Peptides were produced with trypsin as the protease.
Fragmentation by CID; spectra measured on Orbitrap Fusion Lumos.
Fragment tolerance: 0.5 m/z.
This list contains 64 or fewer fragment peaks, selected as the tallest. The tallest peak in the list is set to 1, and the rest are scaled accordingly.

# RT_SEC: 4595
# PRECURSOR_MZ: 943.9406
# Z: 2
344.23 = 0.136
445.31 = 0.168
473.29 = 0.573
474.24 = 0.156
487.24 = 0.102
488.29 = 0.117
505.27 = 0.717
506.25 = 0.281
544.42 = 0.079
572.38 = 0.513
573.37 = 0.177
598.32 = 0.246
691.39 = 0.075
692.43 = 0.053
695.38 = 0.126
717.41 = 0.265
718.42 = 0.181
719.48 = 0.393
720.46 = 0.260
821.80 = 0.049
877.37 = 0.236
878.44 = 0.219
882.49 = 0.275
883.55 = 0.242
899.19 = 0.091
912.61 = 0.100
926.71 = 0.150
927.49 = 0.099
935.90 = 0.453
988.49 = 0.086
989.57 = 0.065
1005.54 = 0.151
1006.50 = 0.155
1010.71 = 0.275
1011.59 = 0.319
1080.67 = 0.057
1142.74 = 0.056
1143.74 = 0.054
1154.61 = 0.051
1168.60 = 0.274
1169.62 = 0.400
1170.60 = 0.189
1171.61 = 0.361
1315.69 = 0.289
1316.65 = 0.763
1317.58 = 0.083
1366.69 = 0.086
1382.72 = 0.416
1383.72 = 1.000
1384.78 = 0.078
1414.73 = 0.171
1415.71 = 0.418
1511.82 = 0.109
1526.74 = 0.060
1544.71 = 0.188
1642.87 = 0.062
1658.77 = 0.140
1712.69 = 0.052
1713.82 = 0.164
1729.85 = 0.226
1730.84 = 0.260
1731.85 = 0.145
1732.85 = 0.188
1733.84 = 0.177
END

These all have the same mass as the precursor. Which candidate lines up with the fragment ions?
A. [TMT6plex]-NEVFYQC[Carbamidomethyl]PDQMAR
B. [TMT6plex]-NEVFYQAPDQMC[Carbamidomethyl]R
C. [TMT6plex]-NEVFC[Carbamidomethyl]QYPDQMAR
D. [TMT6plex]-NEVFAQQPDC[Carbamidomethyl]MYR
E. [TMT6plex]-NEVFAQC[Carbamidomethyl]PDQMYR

[TMT6plex]-NEVFYQC[Carbamidomethyl]PDQMAR, option A.

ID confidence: confident, 99%
Fragment assignments: 505.27 [y4], 473.29 [b2], 572.38 [b3], 935.90 [parent-NH3++], 1382.72 [b9], 719.48 [b4], 1315.69 [y10], 506.25 [y4 13C], 1010.71 [b6], 882.49 [b5], 1168.60 [y9], 717.41 [y6], 877.37 [y7], 573.37 [b3 13C], 1414.73 [y11], 445.31 [a2], 474.24 [b2 13C], 1005.54 [y8], 344.23 [b1], 488.29 [y4-NH3], 487.24 [y4-H2O], 988.49 [y8-NH3], 544.42 [a3], 691.39 [a4], 989.57 [y8-NH3 13C], 1526.74 [y12-NH3], 1142.74 [a7], 1712.69 [b12]